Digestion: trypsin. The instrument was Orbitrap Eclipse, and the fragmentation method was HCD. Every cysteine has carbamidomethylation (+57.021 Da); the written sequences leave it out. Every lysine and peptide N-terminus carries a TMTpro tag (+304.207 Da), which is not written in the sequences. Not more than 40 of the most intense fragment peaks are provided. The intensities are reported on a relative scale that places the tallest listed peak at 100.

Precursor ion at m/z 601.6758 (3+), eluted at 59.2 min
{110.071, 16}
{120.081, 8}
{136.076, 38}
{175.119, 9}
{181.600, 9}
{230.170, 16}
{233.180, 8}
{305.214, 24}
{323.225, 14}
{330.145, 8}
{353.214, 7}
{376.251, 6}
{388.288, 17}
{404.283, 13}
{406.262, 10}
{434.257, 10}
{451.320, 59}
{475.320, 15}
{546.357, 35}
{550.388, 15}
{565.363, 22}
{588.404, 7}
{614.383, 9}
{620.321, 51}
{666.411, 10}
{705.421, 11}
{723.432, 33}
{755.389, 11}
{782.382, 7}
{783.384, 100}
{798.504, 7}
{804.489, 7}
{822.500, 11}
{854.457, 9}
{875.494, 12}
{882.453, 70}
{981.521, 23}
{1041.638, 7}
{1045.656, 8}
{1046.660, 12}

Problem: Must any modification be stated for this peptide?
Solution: Nope.

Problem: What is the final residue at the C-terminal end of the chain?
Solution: Lysine, symbol K.

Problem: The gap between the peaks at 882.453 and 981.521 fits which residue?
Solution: Gap of 99.068 observed, consistent with residue mass 99.068 for valine (V).

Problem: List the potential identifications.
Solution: EGEYVVVGTNK - 0.99

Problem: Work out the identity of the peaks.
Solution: 451.320 y1 | 565.363 y2 | 666.411 y3 | 723.432 y4 | 822.500 y5 | 434.257 b1 | 620.321 b3 | 783.384 b4 | 882.453 b5 | 981.521 b6 | 705.421 y4-H2O | 353.214 y4-H2O(2+) | 804.489 y5-H2O | 406.262 a1 | 755.389 a4 | 854.457 a5 | 136.076 Imm-Y | 305.214 tag ion

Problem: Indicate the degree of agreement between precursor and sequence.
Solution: -0.9 ppm, based on a calculated m/z of 601.6763.